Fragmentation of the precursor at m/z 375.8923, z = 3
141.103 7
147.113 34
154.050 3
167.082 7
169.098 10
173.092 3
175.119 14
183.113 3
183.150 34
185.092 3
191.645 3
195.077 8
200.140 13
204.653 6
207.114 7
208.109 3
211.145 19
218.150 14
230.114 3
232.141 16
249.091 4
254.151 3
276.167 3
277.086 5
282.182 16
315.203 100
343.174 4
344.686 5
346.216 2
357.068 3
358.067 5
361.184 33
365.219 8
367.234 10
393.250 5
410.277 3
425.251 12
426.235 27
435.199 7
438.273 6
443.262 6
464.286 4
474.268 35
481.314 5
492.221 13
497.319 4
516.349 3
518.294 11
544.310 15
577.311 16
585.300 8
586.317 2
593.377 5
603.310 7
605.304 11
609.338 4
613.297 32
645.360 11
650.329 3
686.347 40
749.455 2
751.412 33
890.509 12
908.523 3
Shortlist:
- AKPLATTQPAK (0.99)
Molecular formula: C50H88N14O15 | Theoretical neutral mass: 1124.6554 Da | Precursor error: -0.3 ppm | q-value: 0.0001 | Order taken from the database: A1-K2, P3-L4
Matched peaks: 147.113 is y1; 183.113 is b2-NH3; 200.140 is b2; 218.150 is y2; 282.182 is int(PLA); 315.203 is y3; 393.250 is b4-NH3; 410.277 is b4; 425.251 is y4-H2O; 426.235 is y4-NH3; 443.262 is y4; 464.286 is b5-NH3; 481.314 is b5; 544.310 is y5; 645.360 is y6; 890.509 is b9-H2O; 908.523 is b9

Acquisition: The sample under study is from Mus musculus. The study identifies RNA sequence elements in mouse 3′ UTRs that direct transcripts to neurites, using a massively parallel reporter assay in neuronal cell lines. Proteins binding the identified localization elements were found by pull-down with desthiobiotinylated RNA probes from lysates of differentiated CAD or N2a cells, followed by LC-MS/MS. Experimental condition: material: RNA pull-down eluate from differentiated neuronal cell lysate; extract: desthiobiotinylated RNA affinity purification. The protease used was trypsin. Acquired on Q Exactive HF. Peaks come from MaxQuant's processed lists, in which most multiply charged fragments are given as 1+.